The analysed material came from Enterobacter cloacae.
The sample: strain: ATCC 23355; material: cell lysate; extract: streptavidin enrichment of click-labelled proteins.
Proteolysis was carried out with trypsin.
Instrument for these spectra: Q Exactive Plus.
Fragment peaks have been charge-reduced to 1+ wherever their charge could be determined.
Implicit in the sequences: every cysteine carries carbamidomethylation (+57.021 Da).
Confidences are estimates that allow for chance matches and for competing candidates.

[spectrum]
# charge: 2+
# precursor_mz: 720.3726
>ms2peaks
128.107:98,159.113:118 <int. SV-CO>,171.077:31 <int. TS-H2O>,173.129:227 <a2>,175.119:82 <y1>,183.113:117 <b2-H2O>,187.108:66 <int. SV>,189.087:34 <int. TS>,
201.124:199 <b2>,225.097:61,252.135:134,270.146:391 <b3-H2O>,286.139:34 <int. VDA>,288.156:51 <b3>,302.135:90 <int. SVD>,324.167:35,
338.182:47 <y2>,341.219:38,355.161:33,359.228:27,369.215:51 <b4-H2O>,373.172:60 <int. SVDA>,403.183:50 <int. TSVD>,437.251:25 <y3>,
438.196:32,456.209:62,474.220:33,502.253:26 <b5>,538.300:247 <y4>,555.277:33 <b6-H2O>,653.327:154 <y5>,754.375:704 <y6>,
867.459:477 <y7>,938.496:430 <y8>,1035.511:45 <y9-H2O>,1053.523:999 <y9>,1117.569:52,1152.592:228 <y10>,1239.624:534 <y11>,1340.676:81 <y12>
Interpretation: VTSVDAITDTVYR
Match probability: 99%
Chemical formula: C62H102N16O23; Monoisotopic mass: 1438.7304 Da; Precursor error: +0.2 ppm; Explained intensity: 90%; Backbone bonds with an ion: 12 of 12; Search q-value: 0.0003